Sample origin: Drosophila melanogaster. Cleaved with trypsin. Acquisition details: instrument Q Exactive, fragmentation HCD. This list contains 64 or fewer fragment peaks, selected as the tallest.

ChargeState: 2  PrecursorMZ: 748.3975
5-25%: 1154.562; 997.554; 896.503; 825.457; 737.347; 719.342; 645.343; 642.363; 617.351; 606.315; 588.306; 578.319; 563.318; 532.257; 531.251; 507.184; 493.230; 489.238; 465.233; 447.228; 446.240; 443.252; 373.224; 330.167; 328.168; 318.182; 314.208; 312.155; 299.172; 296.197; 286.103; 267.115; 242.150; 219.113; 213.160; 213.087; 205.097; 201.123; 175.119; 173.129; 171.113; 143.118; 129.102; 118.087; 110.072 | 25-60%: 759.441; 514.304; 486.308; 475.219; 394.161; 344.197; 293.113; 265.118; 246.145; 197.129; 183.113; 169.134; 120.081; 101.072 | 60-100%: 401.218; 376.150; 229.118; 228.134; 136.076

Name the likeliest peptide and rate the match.
  YETVIMPVFGIQV 99%

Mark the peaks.
101.072 Imm-Q, 118.087 y1, 120.081 Imm-F, 136.076 Imm-Y, 143.118 int GI-CO, 169.134 int PV-CO, 171.113 int GI, 173.129 int TV-CO, 183.113 int TV-H2O, 197.129 int PV, 201.123 int TV, 205.097 int FG, 213.160 int VI, 228.134 y2-H2O, 229.118 y2-NH3, 242.150 int IQ, 246.145 y2, 265.118 a2, 293.113 b2, 296.197 int TVI-H2O, 299.172 int GIQ, 312.155 int ETV-H2O, 314.208 int TVI, 318.182 int FGI, 328.168 int MPV, 330.167 int ETV, 344.197 int PVF, 376.150 b3-H2O, 394.161 b3, 401.218 int PVFG, 443.252 int ETVI, 446.240 int FGIQ, 465.233 a4, 475.219 b4-H2O, 493.230 b4, 514.304 int PVFGI, 563.318 y5, 578.319 a5, 588.306 b5-H2O, 606.315 b5, 642.363 int PVFGIQ, 719.342 b6-H2O, 737.347 b6, 759.441 y7

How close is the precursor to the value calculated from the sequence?
m/z (calc) = 748.3969; error = +0.8 ppm.

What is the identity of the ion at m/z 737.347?
m/z 737.347 is assigned as b6, that is, the first 6 residues (YETVIM), charge 1+.